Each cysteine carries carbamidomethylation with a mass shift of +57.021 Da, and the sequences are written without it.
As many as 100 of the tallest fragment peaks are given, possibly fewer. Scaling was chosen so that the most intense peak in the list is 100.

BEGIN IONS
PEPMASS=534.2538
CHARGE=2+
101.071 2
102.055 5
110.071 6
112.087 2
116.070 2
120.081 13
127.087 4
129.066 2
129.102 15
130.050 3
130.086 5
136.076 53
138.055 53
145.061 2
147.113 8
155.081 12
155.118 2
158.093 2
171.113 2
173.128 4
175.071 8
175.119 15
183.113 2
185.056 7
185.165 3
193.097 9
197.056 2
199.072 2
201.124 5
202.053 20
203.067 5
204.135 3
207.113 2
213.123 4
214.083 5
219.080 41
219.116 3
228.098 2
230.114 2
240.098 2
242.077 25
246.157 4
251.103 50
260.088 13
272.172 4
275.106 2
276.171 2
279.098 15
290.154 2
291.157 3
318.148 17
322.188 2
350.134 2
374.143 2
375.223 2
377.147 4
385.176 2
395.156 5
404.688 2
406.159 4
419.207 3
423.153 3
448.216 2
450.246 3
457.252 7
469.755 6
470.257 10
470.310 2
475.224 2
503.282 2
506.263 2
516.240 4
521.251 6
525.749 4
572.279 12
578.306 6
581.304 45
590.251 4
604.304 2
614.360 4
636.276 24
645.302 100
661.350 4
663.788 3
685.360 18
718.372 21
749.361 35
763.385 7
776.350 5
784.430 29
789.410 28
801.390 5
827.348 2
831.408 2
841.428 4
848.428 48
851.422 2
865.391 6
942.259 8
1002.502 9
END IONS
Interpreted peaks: 147.113 is y1; 375.223 is y3; 503.282 is y5; 661.350 is y7; 718.372 is y8; 789.410 is y9; 279.098 is b2; 350.134 is b3; 129.102 is y1-18; 130.086 is y1-17; 251.103 is a2; 102.055 is Imm-E; 136.076 is Imm-Y
Likeliest peptide: DYAGSAGAVEK
Confidence: 0.99
Other contenders: -
Modified residues: none | Elemental formula: C45H70N12O18 | Precursor error: -0.1 ppm | Matched intensity: 21% | Backbone bonds with an ion: 6 of 10 | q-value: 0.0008 | Precursor neutral mass: 1066.493 Da | Order not shown by the fragments: D1-Y2, S5-A6, G7-A8, V9-E10

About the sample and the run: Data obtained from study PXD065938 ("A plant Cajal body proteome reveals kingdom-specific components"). The sample derives from Nicotiana benthamiana. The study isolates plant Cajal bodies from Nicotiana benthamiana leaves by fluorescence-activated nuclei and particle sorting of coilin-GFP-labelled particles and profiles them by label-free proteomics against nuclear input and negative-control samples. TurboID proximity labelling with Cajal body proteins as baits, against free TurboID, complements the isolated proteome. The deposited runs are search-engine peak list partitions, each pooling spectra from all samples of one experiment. Sample conditions: material: leaf nuclear fractions and isolated Cajal bodies; extract: fluorescence-activated sorted nuclei and particles, crosslink reversed; method: label-free, Orbitrap Exploris 480, top20 HCD; pooled peak list. The protease here was trypsin. Processing: isotope clusters collapsed and converted to charge 1; other peaks left as measured.